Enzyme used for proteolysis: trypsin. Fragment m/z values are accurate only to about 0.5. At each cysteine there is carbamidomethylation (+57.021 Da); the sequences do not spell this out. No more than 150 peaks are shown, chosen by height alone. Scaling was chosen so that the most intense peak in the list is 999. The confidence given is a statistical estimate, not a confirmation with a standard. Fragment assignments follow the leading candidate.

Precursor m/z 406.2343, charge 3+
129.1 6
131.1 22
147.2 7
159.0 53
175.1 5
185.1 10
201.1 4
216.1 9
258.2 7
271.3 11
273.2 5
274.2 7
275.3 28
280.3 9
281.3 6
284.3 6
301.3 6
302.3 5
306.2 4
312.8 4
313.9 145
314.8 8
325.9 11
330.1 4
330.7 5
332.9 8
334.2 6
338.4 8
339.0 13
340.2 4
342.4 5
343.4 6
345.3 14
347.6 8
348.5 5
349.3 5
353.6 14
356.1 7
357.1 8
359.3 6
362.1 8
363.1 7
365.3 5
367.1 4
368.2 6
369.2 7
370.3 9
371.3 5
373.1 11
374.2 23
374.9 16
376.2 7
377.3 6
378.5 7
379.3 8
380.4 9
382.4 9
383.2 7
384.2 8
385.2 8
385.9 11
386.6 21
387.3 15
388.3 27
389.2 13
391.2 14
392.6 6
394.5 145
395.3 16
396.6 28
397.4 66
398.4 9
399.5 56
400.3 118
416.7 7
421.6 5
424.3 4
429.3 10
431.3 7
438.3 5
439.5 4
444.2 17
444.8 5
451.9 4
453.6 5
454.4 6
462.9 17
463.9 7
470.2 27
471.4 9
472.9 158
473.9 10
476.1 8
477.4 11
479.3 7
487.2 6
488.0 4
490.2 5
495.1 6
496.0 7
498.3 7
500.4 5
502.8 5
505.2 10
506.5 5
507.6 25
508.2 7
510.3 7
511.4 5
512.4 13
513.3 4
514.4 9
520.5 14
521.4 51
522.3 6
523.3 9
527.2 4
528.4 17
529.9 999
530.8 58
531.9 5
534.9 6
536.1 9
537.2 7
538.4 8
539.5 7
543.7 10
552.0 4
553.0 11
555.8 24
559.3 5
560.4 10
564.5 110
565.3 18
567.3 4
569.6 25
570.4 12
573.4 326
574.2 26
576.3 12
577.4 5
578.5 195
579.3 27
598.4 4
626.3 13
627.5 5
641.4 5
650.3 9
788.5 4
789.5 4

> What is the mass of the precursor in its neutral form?
Neutral mass = 3 × (m/z − 1.00728) = 1215.681 Da.

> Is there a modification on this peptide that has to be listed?
No, none to report.

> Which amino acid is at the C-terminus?
K, that is, lysine.

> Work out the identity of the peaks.
275.3 = y2 +KK, 394.5 = y7++, 472.9 = y9++ +GV, 529.9 = y10++ +N, 573.4 = y11++ +S, 159.0 = b2 +AS, 564.5 = y11-H2O++, 131.1 = a2, 400.3 = precursor-H2O+++

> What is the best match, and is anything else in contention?
* ASNGVVLATEKK (confidence 99%)

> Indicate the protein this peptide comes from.
Proteasome subunit alpha type (CGI_10013497, K1QMD8), residues 39 to 50; the same sequence is also encoded elsewhere (other genes: 2).

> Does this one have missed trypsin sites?
Yes: after K11 (1 in all).

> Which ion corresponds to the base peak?
The ion y10++ accounts for m/z 529.9: the last 10 residues (NGVVLATEKK), charge 2+.

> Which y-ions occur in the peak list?
y2, y7, y9, y10 and y11.